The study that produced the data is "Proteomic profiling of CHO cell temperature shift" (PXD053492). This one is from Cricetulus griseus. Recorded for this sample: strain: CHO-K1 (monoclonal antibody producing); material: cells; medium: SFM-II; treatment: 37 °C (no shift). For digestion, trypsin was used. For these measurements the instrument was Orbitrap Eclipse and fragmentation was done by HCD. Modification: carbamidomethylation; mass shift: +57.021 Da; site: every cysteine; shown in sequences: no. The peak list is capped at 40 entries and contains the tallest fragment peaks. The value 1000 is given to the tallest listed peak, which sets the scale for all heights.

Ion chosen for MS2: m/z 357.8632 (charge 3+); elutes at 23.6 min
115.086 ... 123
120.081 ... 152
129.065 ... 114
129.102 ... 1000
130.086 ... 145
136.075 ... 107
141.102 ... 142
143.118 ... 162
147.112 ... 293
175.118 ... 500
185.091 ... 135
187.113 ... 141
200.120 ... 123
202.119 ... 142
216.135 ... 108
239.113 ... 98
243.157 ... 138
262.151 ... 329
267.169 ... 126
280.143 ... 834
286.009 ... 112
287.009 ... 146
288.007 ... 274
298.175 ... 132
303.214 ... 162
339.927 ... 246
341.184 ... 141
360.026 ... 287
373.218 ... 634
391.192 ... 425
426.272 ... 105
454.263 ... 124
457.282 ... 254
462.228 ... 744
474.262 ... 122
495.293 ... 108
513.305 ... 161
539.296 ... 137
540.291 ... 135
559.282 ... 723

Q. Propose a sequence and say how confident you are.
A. SKPSLPAESR
Chance of being right: 99%
Competing matches: -

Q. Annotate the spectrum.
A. 175.118 -> y_1, 262.151 -> y_2, 391.192 -> y_3, 462.228 -> y_4, 559.282 -> y_5, 280.143 -> y_5^2+, 216.135 -> b_2, 513.305 -> b_5, 495.293 -> b_5-H2O, 298.175 -> int PSL, 426.272 -> int KPSL

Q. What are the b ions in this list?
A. b2 and b5.

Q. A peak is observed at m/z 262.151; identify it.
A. The peak at m/z 262.151 belongs to y_2, i.e. the last 2 residues (SR), charge 1+.

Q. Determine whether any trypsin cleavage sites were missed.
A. Count: 0.